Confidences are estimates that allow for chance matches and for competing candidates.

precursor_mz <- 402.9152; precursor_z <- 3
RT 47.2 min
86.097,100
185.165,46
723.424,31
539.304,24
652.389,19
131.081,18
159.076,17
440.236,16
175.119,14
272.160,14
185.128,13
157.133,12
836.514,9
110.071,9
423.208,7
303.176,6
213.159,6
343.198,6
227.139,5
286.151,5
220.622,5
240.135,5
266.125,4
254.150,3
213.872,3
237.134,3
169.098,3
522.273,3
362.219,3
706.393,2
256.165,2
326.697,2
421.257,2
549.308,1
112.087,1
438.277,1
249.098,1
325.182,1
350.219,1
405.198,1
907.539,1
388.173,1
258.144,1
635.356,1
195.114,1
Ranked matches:
#1 LVSALALVHQR (prob. 0.99)
PTMs: none; Molecular formula: C54H95N17O14; Error: -0.6 ppm; Share of listed intensity explained: 95%; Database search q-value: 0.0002; From protein: Glutamate synthase [NADPH] large chain (SAMN04488557_0569, A0A1I7MWJ5); Position in protein: 237-247; Measured neutral mass: 1205.724 Da; Residues whose order the peaks leave open: L1-V2
Annotated peaks: y1 = 175.119; y2 = 303.176; y3 = 440.236; y3(2+) = 220.622; y4 = 539.304; y5 = 652.389; y5(2+) = 326.697; y6 = 723.424; y6(2+) = 362.219; y7 = 836.514; y8 = 907.539; b2 = 213.159; y2-17 = 286.151; y3-17 = 423.208; y4-17 = 522.273; y5-17 = 635.356; y6-17 = 706.393; a2 = 185.165; internal SA-28 = 131.081; internal AL-28 = 157.133; internal SA = 159.076; internal AL = 185.128; internal VH = 237.134; internal VSA-18 = 240.135; internal SAL-18 = 254.150; internal ALA = 256.165; internal VSA = 258.144; internal HQ = 266.125; internal SAL = 272.160; internal SALA = 343.198; internal LVH = 350.219; internal ALVH = 421.257; imm(L/I) = 86.097; imm(H) = 110.071; imm(R-17) = 112.087

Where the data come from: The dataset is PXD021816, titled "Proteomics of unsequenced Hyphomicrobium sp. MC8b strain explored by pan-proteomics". Species: Hyphomicrobium sp. MC8b. The sample: strain: MC8b; material: cells; medium: mineral minimal medium; time: exponential phase; genome: PRJEB40967. Protease: trypsin. The mass spectrometer was Q Exactive HF.